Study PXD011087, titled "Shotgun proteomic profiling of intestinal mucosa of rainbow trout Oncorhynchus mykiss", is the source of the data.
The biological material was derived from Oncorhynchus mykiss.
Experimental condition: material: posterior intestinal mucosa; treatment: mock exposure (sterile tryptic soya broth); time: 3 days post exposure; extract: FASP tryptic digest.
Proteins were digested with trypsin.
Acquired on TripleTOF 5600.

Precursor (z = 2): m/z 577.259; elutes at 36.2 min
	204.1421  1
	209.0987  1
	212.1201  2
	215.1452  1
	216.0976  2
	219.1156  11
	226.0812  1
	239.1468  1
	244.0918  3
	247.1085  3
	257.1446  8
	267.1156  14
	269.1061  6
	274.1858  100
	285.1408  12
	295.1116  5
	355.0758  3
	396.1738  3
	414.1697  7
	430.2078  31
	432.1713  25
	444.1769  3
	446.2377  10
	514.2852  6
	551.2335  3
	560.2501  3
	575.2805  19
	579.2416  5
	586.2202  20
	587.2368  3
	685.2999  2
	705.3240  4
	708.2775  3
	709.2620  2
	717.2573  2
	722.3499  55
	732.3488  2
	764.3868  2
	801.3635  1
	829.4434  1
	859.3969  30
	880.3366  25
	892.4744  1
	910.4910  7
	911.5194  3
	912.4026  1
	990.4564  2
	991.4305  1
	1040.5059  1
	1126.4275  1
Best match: YMHFEGDVR (confidence 99%)
Modifications: none
Elemental formula: C51H72N14O15S
Explained intensity: 66%
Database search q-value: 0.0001
Observed mass: 1152.503 Da
Annotation: a2 at 267.1156, internal MH at 269.1061, y2 at 274.1858, b2 at 295.1116, y7^2 at 430.2078, b3 at 432.1713, y4 at 446.2377, y5 at 575.2805, b4 at 579.2416, y6-17 at 705.3240, b5 at 708.2775, y6 at 722.3499, b7 at 880.3366, y8 at 990.4564